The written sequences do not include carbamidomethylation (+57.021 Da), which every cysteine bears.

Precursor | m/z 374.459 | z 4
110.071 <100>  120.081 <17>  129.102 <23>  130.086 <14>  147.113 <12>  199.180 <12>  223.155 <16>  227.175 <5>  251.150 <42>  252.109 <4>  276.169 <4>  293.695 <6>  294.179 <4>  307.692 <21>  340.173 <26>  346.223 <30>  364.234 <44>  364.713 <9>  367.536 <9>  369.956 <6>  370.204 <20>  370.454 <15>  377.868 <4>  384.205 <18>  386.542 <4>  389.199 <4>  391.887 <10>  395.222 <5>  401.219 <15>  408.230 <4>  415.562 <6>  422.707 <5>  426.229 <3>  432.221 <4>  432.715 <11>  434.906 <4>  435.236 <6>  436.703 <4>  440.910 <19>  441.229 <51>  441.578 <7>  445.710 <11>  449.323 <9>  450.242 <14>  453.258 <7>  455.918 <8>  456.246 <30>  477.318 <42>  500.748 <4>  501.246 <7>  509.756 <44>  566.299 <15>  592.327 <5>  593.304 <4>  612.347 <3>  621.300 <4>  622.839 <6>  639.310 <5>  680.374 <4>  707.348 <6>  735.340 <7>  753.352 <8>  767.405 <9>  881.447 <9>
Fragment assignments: 110.07 (imm. H), 120.08 (imm. F), 129.10 (y1-H2O+), 130.09 (y1-NH3+), 147.11 (y1+), 199.18 (internal LL-CO), 223.16 (a2+), 227.18 (internal LL), 251.15 (b2+), 252.11 (internal HN), 276.17 (y4++), 294.18 (y2+), 307.69 (b5++), 340.17 (y8+++), 346.22 (b3-H2O+), 364.23 (b3+), 364.71 (b6++), 367.54 (b9+++), 369.96 (precursor-H2O++++), 370.20 (precursor-NH3++++), 370.45 (precursor-NH3++++ isotope), 377.87 (y9+++), 384.21 (y6++), 401.22 (b10+++), 408.23 (b7++), 415.56 (y10+++), 432.22 (y7-H2O++), 432.72 (y7-NH3++), 441.23 (y7++), 449.32 (a4+), 450.24 (b11+++), 453.26 (y11+++), 477.32 (b4+), 500.75 (y8-H2O++), 501.25 (y8-NH3++), 509.76 (y8++), 566.30 (y9++), 622.84 (y10++), 680.37 (y5+), 767.41 (y6+), 881.45 (y7+)
Top candidate: HLLIHNSERTFK
Certainty: confident
Modified residues: none
Formula: C67H107N21O18
Calculated monoisotopic mass: 1493.8103 Da
Explained intensity: 81%
Order not fixed by the main ion series: none

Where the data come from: Recorded for this sample: run type: standard. Which fragmentation method? HCD. Sample: chemically synthesised peptides.